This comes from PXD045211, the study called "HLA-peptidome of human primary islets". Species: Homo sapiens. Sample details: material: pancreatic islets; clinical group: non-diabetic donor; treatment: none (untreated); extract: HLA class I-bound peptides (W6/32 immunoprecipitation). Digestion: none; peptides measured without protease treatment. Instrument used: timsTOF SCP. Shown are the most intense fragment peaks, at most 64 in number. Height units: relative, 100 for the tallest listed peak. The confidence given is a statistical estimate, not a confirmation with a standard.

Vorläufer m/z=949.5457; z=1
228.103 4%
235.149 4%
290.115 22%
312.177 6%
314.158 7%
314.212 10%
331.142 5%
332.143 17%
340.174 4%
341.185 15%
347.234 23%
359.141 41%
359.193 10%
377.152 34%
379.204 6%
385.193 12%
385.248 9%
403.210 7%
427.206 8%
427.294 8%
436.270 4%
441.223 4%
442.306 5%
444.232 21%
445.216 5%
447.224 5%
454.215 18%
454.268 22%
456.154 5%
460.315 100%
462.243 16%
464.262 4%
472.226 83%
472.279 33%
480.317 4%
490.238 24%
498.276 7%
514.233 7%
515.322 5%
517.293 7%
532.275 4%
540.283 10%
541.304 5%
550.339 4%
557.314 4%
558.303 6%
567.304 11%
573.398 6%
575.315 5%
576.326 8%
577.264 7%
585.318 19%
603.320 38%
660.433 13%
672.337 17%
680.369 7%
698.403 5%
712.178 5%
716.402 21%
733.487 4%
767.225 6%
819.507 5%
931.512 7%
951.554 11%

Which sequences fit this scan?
{"MSASILLSK": "confident, 99%"}

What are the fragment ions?
290.115  b3
314.212  int. SIL
347.234  y3
359.141  b4-H2O
359.193  int. SASI
377.152  b4
385.248  int. ASIL
427.294  int. SILL
442.306  y4-H2O
460.315  y4
462.243  a5
472.226  b5-H2O
490.238  b5
573.398  y5
585.318  b6-H2O
603.320  b6
660.433  y6
698.403  b7-H2O
716.402  b7

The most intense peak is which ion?
The peak at m/z 460.315 is y4: the last 4 residues (LLSK), charge 1+.